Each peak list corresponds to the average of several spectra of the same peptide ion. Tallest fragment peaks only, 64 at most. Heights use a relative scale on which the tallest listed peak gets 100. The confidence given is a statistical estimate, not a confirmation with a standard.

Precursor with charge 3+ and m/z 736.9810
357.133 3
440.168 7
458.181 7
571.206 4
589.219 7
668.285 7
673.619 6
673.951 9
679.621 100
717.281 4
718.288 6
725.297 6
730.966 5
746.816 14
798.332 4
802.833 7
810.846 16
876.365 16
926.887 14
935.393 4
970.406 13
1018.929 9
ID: GDPSTMQSEQNVHYDNVC(cam)K
Certainty: 90%
Runners-up: none in contention
Formula: C89H137N27O35S2
Backbone bonds with an ion: 8 of 18
Residues whose order the peaks leave open: G1-D2, S8-V12, Y14-K19
Fragment matches:
357.133 3 b4
440.168 7 b5-H2O
458.181 7 b5
571.206 4 b6-H2O
589.219 7 b6
668.285 7 ?
673.619 6 ?
673.951 9 ?
679.621 100 y17³⁺
717.281 4 b7
718.288 6 ?
725.297 6 ?
730.966 5 parent-H2O³⁺
746.816 14 y12²⁺
798.332 4 y6
802.833 7 ?
810.846 16 y13²⁺
876.365 16 y14²⁺
926.887 14 y15²⁺
935.393 4 y7
970.406 13 y16²⁺
1018.929 9 y17²⁺

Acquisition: The sample was obtained from Zea mays. For these spectra the fragmentation method was CID.